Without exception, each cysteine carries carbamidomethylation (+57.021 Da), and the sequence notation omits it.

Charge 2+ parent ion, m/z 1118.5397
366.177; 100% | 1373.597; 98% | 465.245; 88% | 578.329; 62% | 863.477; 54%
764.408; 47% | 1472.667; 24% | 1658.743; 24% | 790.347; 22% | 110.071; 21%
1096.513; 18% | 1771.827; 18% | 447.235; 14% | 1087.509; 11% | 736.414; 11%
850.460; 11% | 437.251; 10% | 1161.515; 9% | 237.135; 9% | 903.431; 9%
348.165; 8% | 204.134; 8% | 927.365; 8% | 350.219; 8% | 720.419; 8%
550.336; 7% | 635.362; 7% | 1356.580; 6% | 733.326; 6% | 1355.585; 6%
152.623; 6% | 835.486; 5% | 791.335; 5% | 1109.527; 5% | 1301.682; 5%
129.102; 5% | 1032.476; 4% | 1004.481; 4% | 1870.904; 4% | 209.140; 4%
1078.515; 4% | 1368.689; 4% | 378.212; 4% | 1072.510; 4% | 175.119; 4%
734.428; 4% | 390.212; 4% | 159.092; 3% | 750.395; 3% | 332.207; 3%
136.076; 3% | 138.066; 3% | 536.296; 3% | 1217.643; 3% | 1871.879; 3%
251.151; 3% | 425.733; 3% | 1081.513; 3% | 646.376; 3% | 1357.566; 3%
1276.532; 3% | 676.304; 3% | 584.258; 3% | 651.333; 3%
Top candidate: DLHVLWVPDEEIGGNDGWGK (confident)
Modified residues: none
Matched intensity: 84%
Bond coverage: 16 of 19
Measured neutral mass: 2235.065 Da
Assignments: 110.071 imm H, 129.102 y1-H2O, 159.092 imm W, 204.134 y2, 209.140 internal HV-CO, 237.135 internal HV, 251.151 internal LH, 348.165 b3-H2O, 350.219 internal LHV, 366.177 b3, 390.212 y3, 437.251 a4, 447.235 y4, 465.245 b4, 536.296 internal HVLW, 550.336 a5, 578.329 b5, 584.258 internal PDEEI, 676.304 y6, 733.326 y7, 736.414 a6, 764.408 b6, 790.347 y8, 835.486 a7, 863.477 b7, 903.431 y9, 1004.481 y18++, 1032.476 y10, 1109.527 parent-H2O++, 1161.515 y11, 1276.532 y12, 1355.585 y13-H2O, 1356.580 y13-NH3, 1373.597 y13, 1472.667 y14, 1658.743 y15, 1771.827 y16, 1870.904 y17

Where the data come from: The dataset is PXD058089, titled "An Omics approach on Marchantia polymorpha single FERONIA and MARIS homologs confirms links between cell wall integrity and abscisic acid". Source species: Marchantia polymorpha. Experimental condition: run type: fraction series; material: thallus with rhizoids; pooled conditions: Tak-1, Tak-2, Mpfer-1, Mpmri-1; extract: strong cation exchange fractionation; fraction: SCX fraction 8. Protein cleavage by trypsin. Note that the data were acquired on Q Exactive Plus with HCD fragmentation.